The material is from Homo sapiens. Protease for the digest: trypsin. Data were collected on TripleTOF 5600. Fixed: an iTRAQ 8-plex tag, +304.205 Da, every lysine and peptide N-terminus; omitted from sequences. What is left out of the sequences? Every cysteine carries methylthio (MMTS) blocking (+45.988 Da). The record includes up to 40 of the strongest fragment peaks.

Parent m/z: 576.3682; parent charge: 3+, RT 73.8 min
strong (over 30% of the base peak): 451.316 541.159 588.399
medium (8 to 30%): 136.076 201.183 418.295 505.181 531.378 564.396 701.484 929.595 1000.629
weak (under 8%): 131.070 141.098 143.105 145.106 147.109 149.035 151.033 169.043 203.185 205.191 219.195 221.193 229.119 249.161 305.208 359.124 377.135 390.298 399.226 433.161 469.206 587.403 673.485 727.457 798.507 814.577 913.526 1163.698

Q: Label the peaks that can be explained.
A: 451.316 y1, 564.396 y2, 727.457 y3, 913.526 y5, 418.295 b1, 531.378 b2, 588.399 b3, 701.484 b4, 929.595 b6, 1000.629 b7, 1163.698 b8, 390.298 a1, 673.485 a4, 229.119 internal LD, 136.076 imm Y

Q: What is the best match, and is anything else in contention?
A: {"ILGLLDAYLK": "99%"}

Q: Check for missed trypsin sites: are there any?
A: Missed sites: 0.

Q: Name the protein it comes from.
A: Elongation factor 1-gamma (EEF1G, P26641), residues 138 to 147.

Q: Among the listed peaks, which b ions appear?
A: b1, b2, b3, b4, b6, b7 and b8.